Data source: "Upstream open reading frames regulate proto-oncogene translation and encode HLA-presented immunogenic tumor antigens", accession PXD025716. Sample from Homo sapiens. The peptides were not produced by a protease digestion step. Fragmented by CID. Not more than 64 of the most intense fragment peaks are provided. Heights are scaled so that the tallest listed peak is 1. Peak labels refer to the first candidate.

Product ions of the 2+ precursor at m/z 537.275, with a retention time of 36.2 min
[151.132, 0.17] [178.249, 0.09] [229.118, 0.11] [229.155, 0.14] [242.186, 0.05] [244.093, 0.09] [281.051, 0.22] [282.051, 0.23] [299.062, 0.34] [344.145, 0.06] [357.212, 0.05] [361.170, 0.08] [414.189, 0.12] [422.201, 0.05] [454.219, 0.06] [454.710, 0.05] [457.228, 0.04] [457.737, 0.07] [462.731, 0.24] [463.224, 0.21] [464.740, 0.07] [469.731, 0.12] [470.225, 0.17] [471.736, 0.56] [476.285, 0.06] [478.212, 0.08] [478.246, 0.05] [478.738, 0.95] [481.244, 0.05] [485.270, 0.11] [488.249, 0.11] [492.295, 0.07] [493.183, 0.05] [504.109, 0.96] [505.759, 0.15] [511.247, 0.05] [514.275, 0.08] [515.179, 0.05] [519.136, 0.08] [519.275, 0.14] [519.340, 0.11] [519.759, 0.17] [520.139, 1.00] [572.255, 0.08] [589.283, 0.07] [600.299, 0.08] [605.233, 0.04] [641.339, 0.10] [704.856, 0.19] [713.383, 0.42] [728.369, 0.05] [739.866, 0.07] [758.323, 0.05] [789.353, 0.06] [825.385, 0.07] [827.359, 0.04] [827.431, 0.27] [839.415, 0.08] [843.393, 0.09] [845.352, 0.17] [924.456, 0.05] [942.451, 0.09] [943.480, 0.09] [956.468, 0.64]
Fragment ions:
361.170: y_3+
589.283: y_5+
242.186: b_2+
357.212: b_3+
485.270: b_4+
600.299: b_5+
713.383: b_6+
827.431: b_7+
956.468: b_8+
478.738: b_8++
229.118: y_2-H2O+
344.145: y_3-NH3+
457.228: y_4-NH3+
572.255: y_5-NH3+
469.731: b_8-H2O++
470.225: b_8-NH3++
Matches:
#1 KLDQDLNEV (0.99)
Formula: C45H76N12O18; Monoisotopic mass: 1072.5401 Da; Intensity explained: 31%; Cleavages seen: 7 of 8; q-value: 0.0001; Species: Homo sapiens; Precursor neutral mass: 1072.535 Da